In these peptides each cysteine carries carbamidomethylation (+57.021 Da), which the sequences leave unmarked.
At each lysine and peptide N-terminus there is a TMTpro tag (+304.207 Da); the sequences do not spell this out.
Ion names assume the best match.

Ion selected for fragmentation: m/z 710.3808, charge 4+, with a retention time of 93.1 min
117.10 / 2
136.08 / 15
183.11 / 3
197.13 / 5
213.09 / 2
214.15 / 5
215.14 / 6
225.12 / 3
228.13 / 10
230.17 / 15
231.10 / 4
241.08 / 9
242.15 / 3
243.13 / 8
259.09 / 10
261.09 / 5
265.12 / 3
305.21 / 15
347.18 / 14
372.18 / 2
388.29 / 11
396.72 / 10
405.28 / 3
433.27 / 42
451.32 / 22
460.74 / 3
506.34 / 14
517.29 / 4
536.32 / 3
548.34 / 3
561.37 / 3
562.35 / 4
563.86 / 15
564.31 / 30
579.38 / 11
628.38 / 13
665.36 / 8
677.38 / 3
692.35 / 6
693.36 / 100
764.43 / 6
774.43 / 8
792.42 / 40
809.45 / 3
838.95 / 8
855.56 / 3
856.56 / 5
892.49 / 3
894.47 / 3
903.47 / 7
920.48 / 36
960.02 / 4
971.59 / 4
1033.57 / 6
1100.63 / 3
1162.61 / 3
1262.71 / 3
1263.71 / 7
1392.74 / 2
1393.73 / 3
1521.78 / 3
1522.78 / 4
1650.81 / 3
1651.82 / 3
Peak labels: 451.32 is y1; 579.38 is y2; 506.34 is y3²⁺; 563.86 is y4²⁺; 628.38 is y5²⁺; 774.43 is y7²⁺; 838.95 is y8²⁺; 903.47 is y9²⁺; 960.02 is y10²⁺; 433.27 is b1; 564.31 is b2; 693.36 is b3; 792.42 is b4; 920.48 is b5; 1033.57 is b6; 1162.61 is b7; 561.37 is y2-H2O; 562.35 is y2-NH3; 894.47 is y9-H2O²⁺; 405.28 is a1; 536.32 is a2; 665.36 is a3; 764.43 is a4; 892.49 is a5; 214.15 is internal-QL-CO; 215.14 is internal-LE-CO; 225.12 is internal-LE-H2O; 228.13 is internal-VQ; 231.10 is internal-EE-CO; 241.08 is internal-EE-H2O; 242.15 is internal-QL; 243.13 is internal-LE; 259.09 is internal-EE; 261.09 is internal-ME; 372.18 is internal-LEE; 548.34 is internal-DK; 677.38 is internal-EDK; 136.08 is imm(Y); 305.21 is tag ion
Likeliest peptide: QMEVQLEEEYEDKQK - confident
PTMs: only the fixed ones; Chemical formula: C105[13C]21H203N23[15N]6O41S; Precursor error: +0.1 ppm; Explained intensity: 79%; Species: Homo sapiens; Precursor neutral mass: 2837.494 Da

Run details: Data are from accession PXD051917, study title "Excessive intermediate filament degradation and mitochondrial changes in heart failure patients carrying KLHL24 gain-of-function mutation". The specimen is from Homo sapiens. Protease used: trypsin. Fragmentation by HCD; spectra measured on Orbitrap Exploris 480.